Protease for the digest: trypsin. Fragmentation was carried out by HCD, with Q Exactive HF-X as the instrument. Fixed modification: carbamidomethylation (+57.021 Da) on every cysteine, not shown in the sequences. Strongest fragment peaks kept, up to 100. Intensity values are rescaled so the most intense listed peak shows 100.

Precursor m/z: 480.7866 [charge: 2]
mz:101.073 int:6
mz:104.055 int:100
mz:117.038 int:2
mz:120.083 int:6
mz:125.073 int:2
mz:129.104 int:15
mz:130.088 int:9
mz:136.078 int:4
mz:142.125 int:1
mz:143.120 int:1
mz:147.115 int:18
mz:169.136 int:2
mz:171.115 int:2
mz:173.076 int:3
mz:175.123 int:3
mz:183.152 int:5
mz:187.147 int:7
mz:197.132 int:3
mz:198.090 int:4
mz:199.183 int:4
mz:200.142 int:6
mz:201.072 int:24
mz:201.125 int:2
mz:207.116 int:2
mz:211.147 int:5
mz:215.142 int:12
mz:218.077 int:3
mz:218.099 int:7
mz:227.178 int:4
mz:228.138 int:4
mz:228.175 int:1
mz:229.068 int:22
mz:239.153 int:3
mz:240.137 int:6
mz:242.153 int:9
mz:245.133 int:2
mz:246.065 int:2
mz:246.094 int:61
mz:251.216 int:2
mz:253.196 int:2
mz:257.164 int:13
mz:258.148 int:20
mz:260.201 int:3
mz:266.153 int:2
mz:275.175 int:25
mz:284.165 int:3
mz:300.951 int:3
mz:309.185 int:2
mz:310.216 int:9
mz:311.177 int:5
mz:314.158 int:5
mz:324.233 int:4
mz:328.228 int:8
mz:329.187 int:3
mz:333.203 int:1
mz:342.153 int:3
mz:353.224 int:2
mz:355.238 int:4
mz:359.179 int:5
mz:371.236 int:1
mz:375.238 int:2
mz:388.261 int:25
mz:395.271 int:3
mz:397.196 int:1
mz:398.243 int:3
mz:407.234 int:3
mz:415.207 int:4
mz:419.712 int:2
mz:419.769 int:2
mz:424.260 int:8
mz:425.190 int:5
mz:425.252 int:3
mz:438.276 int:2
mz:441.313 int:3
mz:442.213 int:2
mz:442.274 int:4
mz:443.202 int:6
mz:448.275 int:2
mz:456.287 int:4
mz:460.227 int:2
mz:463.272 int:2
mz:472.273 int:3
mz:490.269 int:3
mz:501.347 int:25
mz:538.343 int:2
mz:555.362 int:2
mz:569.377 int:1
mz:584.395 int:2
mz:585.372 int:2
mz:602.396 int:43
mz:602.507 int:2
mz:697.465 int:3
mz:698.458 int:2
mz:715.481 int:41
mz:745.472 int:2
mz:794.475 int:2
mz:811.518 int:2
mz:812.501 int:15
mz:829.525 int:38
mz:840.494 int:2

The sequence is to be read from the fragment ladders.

In neutral form, the 2+ precursor at m/z 480.7866 has a mass of 959.559 Da.

Here is the y series, read from the C-terminus and starting from water plus a proton (19.018):
y1 147.115: +128.097 = K
y2 275.175: +128.060 = Q
y3 388.261: +113.086 = L/I
y4 501.347: +113.086 = L/I
y5 602.396: +101.049 = T
y6 715.481: +113.085 = L/I
y7 829.525: +114.044 = N
Intact peptide (MH+) less the final y ion: 131.04 = M

With a proton (1.007) as the starting point, the b ladder from the N-terminus reads:
b2 246.094: +245.087 = a gap (could be M + N, in either order)
b3 359.179: +113.085 = L/I
b4 460.227: +101.048 = T

Sequence matched: MNLTLLQK (theoretical mass 959.547 Da). These steps cannot tell L from I.

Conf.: very high
Annotation:
ion	m/z
M immonium	104.055
b2	246.094
y5	602.396
y6	715.481
y7	829.525
y4	501.347
y2	275.175
y3	388.261
b2-NH3	229.068
y2-NH3	258.148
y1	147.115
y1-H2O	129.104
y7-NH3	812.501
y2-H2O	257.164
int. LT	215.142
int. LQ	242.153
int. LTL-H2O	310.216
y1-NH3	130.088
int. LTL	328.228
a2	218.099
int. LT-CO	187.147
Q immonium	101.073
int. NL-CO	200.142
b4-NH3	443.202
int. NLT-H2O	311.177
b3	359.179
int. NL	228.138
int. NLTL	442.274
int. LL	227.178
int. LLQ	355.238
int. LL-CO	199.183
int. TLLQ	456.287
int. LT-H2O	197.132
int. NLT	329.187
int. LTLL	441.313
y6-H2O	697.465
precursor-NH3²⁺	472.273
b3-NH3	342.153
y5-NH3	585.372
b4-H2O	442.213
b4	460.227
y6-NH3	698.458
y7-H2O	811.518
y3-NH3	371.236